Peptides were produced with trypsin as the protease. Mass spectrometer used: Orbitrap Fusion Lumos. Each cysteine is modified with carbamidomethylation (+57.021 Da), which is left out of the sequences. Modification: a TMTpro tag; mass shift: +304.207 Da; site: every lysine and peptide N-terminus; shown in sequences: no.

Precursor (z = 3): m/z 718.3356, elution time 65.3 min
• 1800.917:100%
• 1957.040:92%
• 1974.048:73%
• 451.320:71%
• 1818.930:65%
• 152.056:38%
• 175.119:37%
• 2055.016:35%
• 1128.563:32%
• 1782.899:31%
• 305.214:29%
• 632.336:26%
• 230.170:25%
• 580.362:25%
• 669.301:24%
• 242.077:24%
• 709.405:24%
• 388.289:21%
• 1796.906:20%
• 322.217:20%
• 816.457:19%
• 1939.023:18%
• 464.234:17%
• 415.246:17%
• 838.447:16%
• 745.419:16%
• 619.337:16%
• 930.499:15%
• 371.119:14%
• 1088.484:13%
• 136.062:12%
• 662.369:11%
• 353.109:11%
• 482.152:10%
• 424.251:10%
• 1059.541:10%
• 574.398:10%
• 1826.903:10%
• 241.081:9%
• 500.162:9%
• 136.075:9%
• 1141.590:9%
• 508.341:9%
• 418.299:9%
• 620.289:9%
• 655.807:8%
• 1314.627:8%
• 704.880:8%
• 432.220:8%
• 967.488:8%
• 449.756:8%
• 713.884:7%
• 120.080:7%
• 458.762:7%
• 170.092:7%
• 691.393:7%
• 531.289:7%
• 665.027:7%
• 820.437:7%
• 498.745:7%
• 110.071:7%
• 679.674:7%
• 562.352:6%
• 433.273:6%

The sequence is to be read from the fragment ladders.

The precursor ion at m/z 718.3356 carries charge 3+, so its neutral mass is 2151.985 Da.

Stepping through the y ions from the C-terminus, beginning from water plus a proton (19.018):
y1 175.119: +156.101 = R
y3 432.220: +257.101 = a mass that would fit A + W, or C(+57.02) + P, or E + Q
y4 531.289: +99.069 = V
y5 632.336: +101.047 = T
y6 745.419: +113.083 = L/I
y7 816.457: +71.038 = A
y8 930.499: +114.042 = N
y9 1059.541: +129.042 = E
MH+ - last y ion: 1093.45 = a stretch that the mass alone does not identify

b series, read from the N-terminus, starting from a proton (1.007):
b1 418.299: +417.292 = L/I with the terminal +304.21
b2 574.398: +156.099 = R

Given the precursor mass, the b ion at 574.398 and the y ion at 1059.541 break bonds that are 520.06 apart: a stretch that the mass alone does not identify

Result: LR[gap 520.06]ENALTV[gap 257.101]R, incomplete where a mass is shown. L stands for leucine or isoleucine, which have the same mass.

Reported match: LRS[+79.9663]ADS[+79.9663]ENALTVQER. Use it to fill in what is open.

520.06: S[+79.9663]ADS[+79.9663], 520.061 by calculation
257.101: QE, 257.101 by calculation
Peptide mass: 2151.989 Da (calculated).

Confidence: near certain, 99%
Matched peaks: 175.12 is y(1); 432.22 is y(3); 531.29 is y(4); 632.34 is y(5); 745.42 is y(6); 816.46 is y(7); 930.50 is y(8); 1059.54 is y(9); 418.30 is b(1); 574.40 is b(2); 464.23 is b(5)++; 1128.56 is y(10)-H3PO4; 1314.63 is y(12)-H3PO4; 322.22 is b(3)-H3PO4++; 415.25 is b(5)-H3PO4++; 498.75 is b(6)-H3PO4++; 620.29 is b(8)-H3PO4++; 655.81 is b(9)-H3PO4++; 305.21 is intact tag